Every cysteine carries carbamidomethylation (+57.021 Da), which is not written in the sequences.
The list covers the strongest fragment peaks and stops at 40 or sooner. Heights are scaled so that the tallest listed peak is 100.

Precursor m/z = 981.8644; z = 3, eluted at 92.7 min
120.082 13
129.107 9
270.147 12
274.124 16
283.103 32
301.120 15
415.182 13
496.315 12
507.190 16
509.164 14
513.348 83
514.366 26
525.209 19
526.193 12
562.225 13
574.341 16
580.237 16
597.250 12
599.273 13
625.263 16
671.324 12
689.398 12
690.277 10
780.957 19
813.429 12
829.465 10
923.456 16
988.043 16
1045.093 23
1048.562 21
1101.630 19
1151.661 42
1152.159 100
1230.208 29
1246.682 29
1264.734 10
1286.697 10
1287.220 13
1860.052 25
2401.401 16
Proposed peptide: EGNANGVTLLDALDAILPPSRPTDKPLR [0.90]
Mods: none | Elemental formula: C128H215N37O42 | Monoisotopic mass: 2942.5825 Da | Cleavages seen: 8 of 27 | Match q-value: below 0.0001 | Observed mass: 2942.571 Da | Residues the ladder does not order: E1-N3, N5-G6, T8-L10, A12-D14, A15-D24, K25-R28
Annotated peaks: 1152.159 y(21)(2+) isotope, 513.348 y(4), 1151.661 y(21)(2+), 283.103 b(3)-H2O, 1246.682 y(11)-NH3, 1860.052 y(17), 780.957 y(14)(2+), 525.209 b(6)-H2O, 988.043 y(18)(2+), 625.263 b(7)-NH3, 2401.401 y(22), 301.120 b(3), 415.182 internal DALD, 496.315 y(4)-NH3, 526.193 b(6)-NH3, 829.465 y(15)-H2O(2+), 1286.697 y(24)(2+)

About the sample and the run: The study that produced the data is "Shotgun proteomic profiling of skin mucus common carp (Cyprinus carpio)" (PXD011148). The sample material stems from Cyprinus carpio. Sample details: material: skin mucus; treatment: Ichthyophthirius multifiliis exposure by cohabitation; time: 1 day post-exposure; group: exposed 1 day. Protein digestion was performed with trypsin. Acquired on TripleTOF 5600.